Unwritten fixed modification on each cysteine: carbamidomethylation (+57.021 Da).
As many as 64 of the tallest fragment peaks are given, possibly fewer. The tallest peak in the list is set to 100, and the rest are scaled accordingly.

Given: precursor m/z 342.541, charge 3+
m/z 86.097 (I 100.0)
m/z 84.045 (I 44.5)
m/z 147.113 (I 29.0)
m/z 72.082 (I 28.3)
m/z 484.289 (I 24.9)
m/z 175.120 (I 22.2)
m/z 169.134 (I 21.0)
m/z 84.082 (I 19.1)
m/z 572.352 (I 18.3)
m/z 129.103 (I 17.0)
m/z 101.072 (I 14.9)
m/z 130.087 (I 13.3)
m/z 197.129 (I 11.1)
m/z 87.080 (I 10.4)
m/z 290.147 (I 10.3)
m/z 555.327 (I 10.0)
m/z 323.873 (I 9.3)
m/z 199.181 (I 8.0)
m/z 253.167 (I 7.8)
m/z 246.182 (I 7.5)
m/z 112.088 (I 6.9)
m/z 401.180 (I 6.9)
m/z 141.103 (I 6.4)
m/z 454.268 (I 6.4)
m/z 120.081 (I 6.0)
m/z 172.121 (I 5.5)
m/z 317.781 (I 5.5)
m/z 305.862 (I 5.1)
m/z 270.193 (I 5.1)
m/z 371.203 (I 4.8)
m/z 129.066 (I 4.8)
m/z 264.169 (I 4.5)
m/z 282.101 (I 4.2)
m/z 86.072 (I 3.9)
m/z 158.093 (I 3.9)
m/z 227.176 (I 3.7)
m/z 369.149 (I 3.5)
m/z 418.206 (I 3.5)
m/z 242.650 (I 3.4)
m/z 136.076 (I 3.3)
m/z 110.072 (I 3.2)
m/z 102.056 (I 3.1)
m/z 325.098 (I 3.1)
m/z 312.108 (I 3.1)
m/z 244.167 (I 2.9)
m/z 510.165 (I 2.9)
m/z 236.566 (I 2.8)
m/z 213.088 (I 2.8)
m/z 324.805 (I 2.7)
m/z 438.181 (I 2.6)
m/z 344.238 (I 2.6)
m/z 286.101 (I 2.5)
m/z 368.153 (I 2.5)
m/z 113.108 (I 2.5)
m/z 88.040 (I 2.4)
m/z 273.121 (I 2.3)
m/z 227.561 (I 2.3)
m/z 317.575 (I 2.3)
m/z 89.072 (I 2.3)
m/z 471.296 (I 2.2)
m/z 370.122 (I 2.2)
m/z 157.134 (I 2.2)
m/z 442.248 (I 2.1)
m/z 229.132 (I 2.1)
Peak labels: {"86.10": "Imm-L/I", "84.05": "Imm-Q-NH3", "147.11": "y1", "72.08": "Imm-V", "484.29": "b4", "169.13": "PV-CO internal", "84.08": "Imm-K-NH3", "129.10": "y1-H2O", "101.07": "Imm-Q", "130.09": "y1-NH3", "197.13": "PV internal", "555.33": "b5", "253.17": "b2-NH3", "246.18": "y2", "112.09": "Imm-R-NH3", "454.27": "y4-NH3", "172.12": "y3(2+)", "270.19": "b2", "371.20": "RVD internal", "242.65": "b4(2+)", "88.04": "Imm-D", "471.30": "y4"}
Call: IRVDAQPVK, 0.99
Elemental formula: C45H80N14O13
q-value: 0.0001
Protein match: Deoxyhypusine synthase (DHPS, P49366)
Species: Homo sapiens

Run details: organism=Homo sapiens. Urea denaturation and sonication, DTT reduction, iodoacetamide alkylation, LysC/trypsin overnight digestion, C18 StageTip cleanup; label-free LC-MS/MS on Orbitrap instruments. The sample: time: 7 h; method: label-free. Enzyme used for proteolysis: trypsin. The spectra were recorded with HCD fragmentation.